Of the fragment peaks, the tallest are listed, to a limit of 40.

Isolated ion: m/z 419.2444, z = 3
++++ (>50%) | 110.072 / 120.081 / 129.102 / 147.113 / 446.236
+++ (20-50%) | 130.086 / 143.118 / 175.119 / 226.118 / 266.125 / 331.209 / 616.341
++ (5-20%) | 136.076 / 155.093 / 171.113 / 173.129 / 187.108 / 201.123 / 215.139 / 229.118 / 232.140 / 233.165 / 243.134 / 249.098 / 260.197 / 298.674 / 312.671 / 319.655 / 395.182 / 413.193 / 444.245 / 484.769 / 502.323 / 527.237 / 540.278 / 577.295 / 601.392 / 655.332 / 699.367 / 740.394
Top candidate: HQFNKVELIK (0.99)
Mods: none
Monoisotopic mass: 1254.7085 Da
Mass error: +2.3 ppm
Cleavages seen: 7 of 9
Protein's organism: Coprothermobacter proteolyticus
Neutral mass: 1254.711 Da
Order taken from the database: H1-Q2, E7-L8
Assigned peaks: immonium H 110.07, immonium F 120.08, y1-H2O 129.10, y1-NH3 130.09, y1 147.11, internal VE-CO 201.12, internal EL-CO 215.14, internal VE 229.12, internal EL 243.13, b2-NH3 249.10, y2 260.20, b2 266.13, b5-NH3^2 319.66, b3-H2O 395.18, b3 413.19, y4 502.32, b4 527.24, y5 601.39, b5 655.33

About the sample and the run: The protease here was trypsin. Precursors were fragmented using HCD; instrument: Q Exactive.